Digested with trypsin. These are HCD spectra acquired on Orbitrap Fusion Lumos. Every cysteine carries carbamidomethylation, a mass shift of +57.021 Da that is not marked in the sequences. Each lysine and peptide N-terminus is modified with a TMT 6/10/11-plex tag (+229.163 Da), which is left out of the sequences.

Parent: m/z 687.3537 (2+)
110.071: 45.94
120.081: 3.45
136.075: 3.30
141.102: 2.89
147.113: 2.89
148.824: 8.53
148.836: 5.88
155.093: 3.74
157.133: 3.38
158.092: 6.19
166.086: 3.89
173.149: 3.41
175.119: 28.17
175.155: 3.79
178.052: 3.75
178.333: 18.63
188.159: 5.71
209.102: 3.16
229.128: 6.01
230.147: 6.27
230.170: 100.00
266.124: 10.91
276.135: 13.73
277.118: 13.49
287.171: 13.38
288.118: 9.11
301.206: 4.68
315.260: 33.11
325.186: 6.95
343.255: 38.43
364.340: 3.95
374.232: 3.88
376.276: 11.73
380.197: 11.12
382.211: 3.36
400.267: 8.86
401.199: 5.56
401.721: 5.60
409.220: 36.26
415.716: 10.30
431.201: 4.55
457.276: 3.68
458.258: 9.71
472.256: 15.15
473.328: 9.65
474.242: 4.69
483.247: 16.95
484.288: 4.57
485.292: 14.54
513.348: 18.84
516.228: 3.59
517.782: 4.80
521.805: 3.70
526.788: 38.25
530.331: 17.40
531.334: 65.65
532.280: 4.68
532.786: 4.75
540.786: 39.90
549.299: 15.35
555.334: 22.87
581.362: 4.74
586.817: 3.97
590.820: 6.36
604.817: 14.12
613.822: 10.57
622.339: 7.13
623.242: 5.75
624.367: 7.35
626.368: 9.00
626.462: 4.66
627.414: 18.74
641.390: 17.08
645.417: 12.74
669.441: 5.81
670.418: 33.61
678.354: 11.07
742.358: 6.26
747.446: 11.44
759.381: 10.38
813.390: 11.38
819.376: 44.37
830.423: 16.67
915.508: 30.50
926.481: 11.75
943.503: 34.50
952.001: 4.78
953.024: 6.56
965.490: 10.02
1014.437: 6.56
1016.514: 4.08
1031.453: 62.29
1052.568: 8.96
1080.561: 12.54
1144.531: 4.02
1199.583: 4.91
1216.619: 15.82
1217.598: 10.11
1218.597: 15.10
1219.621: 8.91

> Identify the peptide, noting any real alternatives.
LPDAHSDYAR - 0.90

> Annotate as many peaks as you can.
imm H 110.07, imm Y 136.08, y1-NH3 158.09, y1 175.12, y2-NH3 229.13, tag ion 230.17, a1 315.26, b1 343.26, y3 409.22, b7-H2O 2+ 474.24, b7 2+ 483.25, y9 2+ 516.23, b3 555.33, int(PDAHSD) 623.24, b4 626.37, parent-H2O 2+ 678.35, y7 819.38, b7 965.49, y9-NH3 1014.44, y9 1031.45, b9 1199.58

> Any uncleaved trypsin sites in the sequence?
No, none.